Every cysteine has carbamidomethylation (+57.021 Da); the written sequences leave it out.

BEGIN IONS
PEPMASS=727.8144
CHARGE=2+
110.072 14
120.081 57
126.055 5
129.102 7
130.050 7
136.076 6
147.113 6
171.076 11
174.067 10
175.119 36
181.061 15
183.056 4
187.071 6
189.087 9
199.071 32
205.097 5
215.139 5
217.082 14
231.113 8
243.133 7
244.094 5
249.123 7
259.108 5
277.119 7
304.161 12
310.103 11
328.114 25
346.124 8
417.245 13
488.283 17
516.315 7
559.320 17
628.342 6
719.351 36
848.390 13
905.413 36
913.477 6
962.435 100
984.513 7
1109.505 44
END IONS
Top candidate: ESEFGGECAALER
Confidence: 99%
Modifications: only the fixed ones | Chemical formula: C59H91N17O24S | Intensity explained: 80% | Bonds covered: 11 of 12 | Neutral mass: 1453.614 Da | Residues the ladder does not order: E1-S2
Labelled peaks:
120.08: immonium F
175.12: y1
187.07: int GE
189.09: a2
199.07: b2-H2O
205.10: int FG
215.14: int LE-CO
217.08: b2
243.13: int LE
244.09: int GGE
249.12: int EF-CO
259.11: int EF-H2O
277.12: int EF
304.16: y2
328.11: b3-H2O
346.12: b3
417.25: y3
488.28: y4
559.32: y5
719.35: y6
848.39: y7
905.41: y8
962.44: y9
1109.51: y10

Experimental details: Species in the dataset: Spodoptera frugiperda and Trichoplusia ni. The sample: strain: Sf21; material: cells; extract: tryptic peptides, high pH reversed-phase prefractionated; method: MaxQuant Andromeda peak list, HCD FTMS. Proteolysis: trypsin. Fragment m/z values are singly charged equivalents where a charge could be assigned, and as recorded otherwise.